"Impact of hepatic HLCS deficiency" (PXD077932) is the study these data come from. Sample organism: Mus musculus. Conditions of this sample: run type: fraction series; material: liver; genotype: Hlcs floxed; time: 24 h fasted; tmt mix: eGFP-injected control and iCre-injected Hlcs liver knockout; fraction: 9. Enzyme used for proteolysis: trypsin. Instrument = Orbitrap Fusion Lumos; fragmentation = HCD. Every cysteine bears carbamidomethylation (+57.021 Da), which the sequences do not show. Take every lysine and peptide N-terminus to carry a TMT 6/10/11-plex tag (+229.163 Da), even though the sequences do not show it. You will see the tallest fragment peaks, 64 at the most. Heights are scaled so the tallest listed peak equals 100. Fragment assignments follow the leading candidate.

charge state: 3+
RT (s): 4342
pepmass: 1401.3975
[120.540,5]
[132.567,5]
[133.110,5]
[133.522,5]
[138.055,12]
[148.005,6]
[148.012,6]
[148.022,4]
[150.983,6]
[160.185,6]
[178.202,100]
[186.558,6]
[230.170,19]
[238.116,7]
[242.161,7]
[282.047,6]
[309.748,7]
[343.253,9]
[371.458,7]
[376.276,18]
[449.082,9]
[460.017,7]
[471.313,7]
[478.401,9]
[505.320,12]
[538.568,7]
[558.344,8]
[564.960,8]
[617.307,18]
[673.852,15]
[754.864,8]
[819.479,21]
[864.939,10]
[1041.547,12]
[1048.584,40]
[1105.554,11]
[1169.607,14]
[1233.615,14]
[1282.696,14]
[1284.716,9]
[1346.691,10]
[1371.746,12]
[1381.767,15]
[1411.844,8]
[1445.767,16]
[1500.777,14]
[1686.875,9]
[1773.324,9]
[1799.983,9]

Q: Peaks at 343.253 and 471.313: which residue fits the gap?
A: Peak-to-peak difference 128.060; matches glutamine (Q), residue mass 128.059.

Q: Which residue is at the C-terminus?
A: Lysine, i.e. K.

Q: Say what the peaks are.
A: 1048.584 (y7+); 819.479 (y5+); 230.170 (whole tag); 376.276 (y1+); 1445.767 (b11+); 1381.767 (b11-CH4SO+); 1169.607 (b9-CH4SO+); 1282.696 (b10-CH4SO+); 1233.615 (b9+); 1500.777 (y11+); 1371.746 (y10+); 505.320 (y2+); 1105.554 (b8+); 1346.691 (b10+); 1284.716 (y9+); 343.253 (b1+); 1686.875 (y12+); 558.344 (b3+); 471.313 (b2+)

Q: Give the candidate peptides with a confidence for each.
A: LQSQM[Oxidation]SGQQLVEQSNVVLSTLWESHVTQSQVEK [very high]